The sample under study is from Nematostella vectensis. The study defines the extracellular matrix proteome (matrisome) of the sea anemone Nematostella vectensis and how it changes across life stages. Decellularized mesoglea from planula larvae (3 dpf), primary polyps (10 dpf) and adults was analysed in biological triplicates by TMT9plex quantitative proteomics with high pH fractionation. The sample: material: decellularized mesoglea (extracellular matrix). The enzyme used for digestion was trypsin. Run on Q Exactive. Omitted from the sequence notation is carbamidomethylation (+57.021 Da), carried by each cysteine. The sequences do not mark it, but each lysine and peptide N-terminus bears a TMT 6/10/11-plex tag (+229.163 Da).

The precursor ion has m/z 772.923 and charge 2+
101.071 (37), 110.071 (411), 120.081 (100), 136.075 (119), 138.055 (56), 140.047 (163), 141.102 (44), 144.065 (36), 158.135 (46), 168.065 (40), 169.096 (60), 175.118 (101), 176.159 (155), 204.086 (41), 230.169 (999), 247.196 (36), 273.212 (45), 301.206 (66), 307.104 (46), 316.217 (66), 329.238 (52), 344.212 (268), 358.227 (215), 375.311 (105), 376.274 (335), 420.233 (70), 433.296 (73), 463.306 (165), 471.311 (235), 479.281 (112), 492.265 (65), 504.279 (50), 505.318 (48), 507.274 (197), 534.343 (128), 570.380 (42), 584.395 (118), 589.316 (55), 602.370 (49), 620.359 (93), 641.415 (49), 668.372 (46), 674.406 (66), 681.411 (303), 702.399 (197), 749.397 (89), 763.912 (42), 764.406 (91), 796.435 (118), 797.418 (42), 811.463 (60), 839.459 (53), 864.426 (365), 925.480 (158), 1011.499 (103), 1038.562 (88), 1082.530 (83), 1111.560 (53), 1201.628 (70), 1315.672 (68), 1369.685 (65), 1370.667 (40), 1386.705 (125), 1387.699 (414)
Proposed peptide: NYLEDFASK
ID confidence: confident
Calculated monoisotopic mass: 1543.8288 Da; Share of listed intensity explained: 52%; Protein: Vacuolar-sorting protein SNF8 (NEMVEDRAFT_v1g178046, A7RHS4); Species: Nematostella vectensis; Measured neutral mass: 1543.831 Da; Order not fixed by the main ion series: none
Ions assigned: 120.081 [imm(F)], 136.075 [imm(Y)], 230.169 [tag ion], 316.217 [a1], 344.212 [b1], 376.274 [y1], 463.306 [y2], 479.281 [a2], 507.274 [b2], 534.343 [y3], 620.359 [b3], 681.411 [y4], 749.397 [b4], 763.912 [precursor-H2O++], 764.406 [precursor-NH3++], 796.435 [y5], 864.426 [b5], 925.480 [y6], 1011.499 [b6], 1038.562 [y7], 1082.530 [b7], 1201.628 [y8]